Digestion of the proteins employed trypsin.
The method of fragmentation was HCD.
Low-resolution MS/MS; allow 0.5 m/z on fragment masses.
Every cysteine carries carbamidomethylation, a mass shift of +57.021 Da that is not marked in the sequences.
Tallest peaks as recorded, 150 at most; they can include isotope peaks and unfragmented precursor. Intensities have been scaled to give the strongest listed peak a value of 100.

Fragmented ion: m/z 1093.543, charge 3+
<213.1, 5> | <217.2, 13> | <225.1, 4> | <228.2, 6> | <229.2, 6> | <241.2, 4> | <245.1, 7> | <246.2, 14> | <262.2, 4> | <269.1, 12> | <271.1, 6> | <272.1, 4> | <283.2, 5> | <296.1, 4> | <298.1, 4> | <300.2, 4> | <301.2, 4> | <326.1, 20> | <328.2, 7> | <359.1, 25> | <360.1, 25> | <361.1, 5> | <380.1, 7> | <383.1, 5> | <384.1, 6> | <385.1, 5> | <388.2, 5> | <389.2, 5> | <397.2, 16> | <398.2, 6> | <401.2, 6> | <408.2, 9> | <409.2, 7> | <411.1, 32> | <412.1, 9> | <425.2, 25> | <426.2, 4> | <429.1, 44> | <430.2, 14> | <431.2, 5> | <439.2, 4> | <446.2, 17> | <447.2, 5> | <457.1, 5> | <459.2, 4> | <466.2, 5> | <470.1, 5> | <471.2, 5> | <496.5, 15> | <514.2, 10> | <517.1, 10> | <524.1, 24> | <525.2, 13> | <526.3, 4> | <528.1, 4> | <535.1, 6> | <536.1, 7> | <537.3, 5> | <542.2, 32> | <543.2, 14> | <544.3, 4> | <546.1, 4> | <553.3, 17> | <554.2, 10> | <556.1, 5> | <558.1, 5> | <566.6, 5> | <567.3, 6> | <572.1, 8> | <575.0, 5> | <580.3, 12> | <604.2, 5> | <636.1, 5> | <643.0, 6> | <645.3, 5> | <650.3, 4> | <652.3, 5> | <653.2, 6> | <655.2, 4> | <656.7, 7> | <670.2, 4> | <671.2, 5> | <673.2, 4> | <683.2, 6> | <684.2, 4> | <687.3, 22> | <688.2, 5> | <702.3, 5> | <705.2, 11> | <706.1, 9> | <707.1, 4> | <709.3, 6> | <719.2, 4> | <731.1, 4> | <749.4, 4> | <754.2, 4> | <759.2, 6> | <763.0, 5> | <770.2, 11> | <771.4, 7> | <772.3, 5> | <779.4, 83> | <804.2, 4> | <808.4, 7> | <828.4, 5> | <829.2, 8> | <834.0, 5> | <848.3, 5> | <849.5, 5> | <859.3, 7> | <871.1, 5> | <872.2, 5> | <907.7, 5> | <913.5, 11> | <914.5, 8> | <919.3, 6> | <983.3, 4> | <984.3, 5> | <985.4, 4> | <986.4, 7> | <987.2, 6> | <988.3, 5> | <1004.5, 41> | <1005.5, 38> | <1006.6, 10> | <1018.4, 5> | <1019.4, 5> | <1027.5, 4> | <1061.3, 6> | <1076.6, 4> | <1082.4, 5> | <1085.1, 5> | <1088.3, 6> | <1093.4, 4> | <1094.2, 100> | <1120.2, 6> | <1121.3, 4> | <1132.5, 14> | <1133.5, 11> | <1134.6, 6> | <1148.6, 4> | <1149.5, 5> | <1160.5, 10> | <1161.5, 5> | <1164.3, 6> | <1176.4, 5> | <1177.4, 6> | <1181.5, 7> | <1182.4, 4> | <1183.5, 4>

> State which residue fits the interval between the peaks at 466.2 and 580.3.
Measured gap 114.1 versus residue mass 114.0: a match to asparagine (N).

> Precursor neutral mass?
Applying (m/z − 1.00728) × 3 yields 3277.607 Da.

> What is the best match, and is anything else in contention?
{"[Gln->pyro-Glu]-QTDTIYFTSHMDTVVPGNGVKPVVENGYVK": "99%"}

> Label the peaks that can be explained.
mz,ion
213.1,b2
246.2,y2
328.2,b3
411.1,b4-H2O
429.1,b4
430.2,b4 isotope
466.2,y4
524.1,b5-H2O
542.2,b5
543.2,b5 isotope
580.3,y5
687.3,b6-H2O
705.2,b6
709.3,y6
779.4,y15++
808.4,y7
1004.5,y9
1132.5,y10
1133.5,y10 isotope
1160.5,b10-NH3
1161.5,b10-NH3 isotope

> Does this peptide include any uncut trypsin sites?
No site was missed.

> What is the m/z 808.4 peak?
The annotation at m/z 808.4 is y7, which stands for the last 7 residues (VENGYVK), charge 1+.

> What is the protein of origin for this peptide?
Uncharacterized protein YqjE (yqjE, P54542), residues 67 to 96.